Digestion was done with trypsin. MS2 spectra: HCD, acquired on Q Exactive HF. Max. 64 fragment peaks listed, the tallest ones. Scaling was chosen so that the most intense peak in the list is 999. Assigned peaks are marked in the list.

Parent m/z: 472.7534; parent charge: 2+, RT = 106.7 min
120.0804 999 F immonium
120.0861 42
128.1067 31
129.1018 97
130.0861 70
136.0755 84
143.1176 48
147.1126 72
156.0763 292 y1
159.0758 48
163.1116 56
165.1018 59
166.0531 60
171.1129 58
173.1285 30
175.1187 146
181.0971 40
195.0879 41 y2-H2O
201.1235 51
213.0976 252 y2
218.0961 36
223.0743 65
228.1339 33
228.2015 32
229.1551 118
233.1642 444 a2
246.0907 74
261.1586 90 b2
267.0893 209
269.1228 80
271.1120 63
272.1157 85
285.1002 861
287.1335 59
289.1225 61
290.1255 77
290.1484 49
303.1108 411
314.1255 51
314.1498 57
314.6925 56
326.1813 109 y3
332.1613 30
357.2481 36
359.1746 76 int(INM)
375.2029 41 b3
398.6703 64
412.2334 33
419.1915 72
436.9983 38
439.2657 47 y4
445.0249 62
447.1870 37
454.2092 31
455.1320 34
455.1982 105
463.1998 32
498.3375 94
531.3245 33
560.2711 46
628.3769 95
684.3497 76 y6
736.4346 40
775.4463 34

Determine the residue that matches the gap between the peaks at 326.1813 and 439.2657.
Spacing 113.0844 -> leucine or isoleucine (L/I), residue mass 113.0841.

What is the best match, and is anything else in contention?
1. FINMLLGH	almost certain

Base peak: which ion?
m/z 120.0804 is identified as F immonium, representing the immonium ion of phenylalanine.

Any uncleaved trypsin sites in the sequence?
No.

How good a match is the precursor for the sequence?
With a calculated m/z of 472.7548, the error comes to -2.9 ppm.